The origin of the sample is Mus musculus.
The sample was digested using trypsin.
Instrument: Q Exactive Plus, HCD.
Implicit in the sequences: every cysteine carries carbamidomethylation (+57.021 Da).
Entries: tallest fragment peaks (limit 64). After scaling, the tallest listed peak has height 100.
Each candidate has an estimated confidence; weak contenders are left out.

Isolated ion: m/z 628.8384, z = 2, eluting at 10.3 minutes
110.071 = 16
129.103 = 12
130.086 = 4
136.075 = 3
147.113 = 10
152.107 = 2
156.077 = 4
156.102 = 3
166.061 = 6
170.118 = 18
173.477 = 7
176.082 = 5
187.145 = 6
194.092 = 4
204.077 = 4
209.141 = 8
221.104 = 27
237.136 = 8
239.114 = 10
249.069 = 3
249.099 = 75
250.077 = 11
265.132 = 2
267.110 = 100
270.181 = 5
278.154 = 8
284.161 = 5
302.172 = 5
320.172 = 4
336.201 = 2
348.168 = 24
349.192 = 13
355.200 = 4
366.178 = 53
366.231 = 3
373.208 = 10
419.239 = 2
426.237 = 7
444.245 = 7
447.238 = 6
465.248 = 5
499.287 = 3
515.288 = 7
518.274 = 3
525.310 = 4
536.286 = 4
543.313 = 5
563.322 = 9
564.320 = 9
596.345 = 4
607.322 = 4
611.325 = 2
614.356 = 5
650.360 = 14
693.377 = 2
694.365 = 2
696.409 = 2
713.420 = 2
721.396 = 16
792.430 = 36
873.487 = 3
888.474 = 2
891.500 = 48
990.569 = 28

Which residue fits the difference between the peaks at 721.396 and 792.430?
The residue matching the gap of 71.034 is alanine (A), residue mass 71.037.

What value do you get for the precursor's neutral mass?
1255.662 Da, found by subtracting 1.00728 from the m/z and multiplying the difference by 2.

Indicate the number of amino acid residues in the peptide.
The peptide is 11 residues long.

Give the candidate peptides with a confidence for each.
EHVVAASK[+86.0368]AMK, 90%

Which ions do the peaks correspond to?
{"110.07": "immonium H", "129.10": "y1-H2O", "130.09": "y1-NH3", "147.11": "y1", "209.14": "internal HV-CO", "237.14": "internal HV", "239.11": "a2", "249.10": "b2-H2O", "267.11": "b2", "270.18": "internal VVA", "278.15": "y2", "284.16": "internal SK[+86.0368]-H2O", "302.17": "internal SK[+86.0368]", "348.17": "b3-H2O", "349.19": "y3", "355.20": "internal ASK[+86.0368]-H2O", "366.18": "b3", "373.21": "internal ASK[+86.0368]", "444.25": "internal AASK[+86.0368]", "447.24": "b4-H2O", "465.25": "b4", "518.27": "b5-H2O", "536.29": "b5", "563.32": "y4", "564.32": "y10++", "607.32": "b6", "650.36": "y5", "721.40": "y6", "792.43": "y7", "873.49": "y8-H2O", "891.50": "y8", "990.57": "y9"}

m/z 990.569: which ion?
That's y9 at m/z 990.569, in other words the last 9 residues (VVAASKAMK), charge 1+.

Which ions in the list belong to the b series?
b2, b3, b4, b5 and b6.